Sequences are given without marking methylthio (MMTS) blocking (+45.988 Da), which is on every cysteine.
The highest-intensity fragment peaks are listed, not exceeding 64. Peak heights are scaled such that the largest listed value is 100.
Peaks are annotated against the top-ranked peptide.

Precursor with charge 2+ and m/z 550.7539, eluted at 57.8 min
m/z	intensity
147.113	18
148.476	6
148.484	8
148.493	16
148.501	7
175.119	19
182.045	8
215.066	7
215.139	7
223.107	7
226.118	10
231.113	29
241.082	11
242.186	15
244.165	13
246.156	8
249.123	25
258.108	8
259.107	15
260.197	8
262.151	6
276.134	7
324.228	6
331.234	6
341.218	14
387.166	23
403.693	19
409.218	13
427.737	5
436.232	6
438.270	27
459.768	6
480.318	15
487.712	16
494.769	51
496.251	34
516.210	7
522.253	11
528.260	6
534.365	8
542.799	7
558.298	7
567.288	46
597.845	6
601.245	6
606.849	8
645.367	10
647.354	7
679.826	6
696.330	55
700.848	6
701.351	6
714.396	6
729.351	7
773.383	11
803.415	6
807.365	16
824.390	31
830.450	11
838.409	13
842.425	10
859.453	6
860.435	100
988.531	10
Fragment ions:
m/z 175.119: y1
m/z 246.156: y2
m/z 409.218: y3
m/z 496.251: y4
m/z 567.288: y5
m/z 696.330: y6
m/z 824.390: y7
m/z 807.365: y7-NH3
m/z 403.693: y7-H2O 2+
m/z 259.107: b2-H2O
m/z 387.166: b3-H2O
m/z 516.210: b4-H2O
m/z 249.123: a2
Peptide call: EFQEASYAR (confidence 0.99)
Chemical formula: C48H69N13O17 | Intensity explained: 34% | Bond coverage: 7 of 8 | Protein: Polyhomeotic-like protein 1 (Phc1, Q64028) | Location: 850-858 | Organism: Mus musculus | Residues whose order the peaks leave open: E1-F2

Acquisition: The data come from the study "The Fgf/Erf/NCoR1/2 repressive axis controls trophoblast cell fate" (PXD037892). Taxonomy: Mus musculus. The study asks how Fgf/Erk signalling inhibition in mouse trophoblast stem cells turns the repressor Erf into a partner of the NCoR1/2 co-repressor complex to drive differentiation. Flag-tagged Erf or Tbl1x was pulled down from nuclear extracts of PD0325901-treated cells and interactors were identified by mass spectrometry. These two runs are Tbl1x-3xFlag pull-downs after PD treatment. Sample conditions: strain: TSGFP trophoblast stem cell line; material: trophoblast stem cells; genotype: Tbl1x-3xFlag overexpression; treatment: PD0325901; dose: 3 µM; extract: anti-FLAG co-immunoprecipitation of nuclear extract, on-bead digest; method: Orbitrap Fusion Lumos. Digestion: trypsin. Dissociation method: HCD.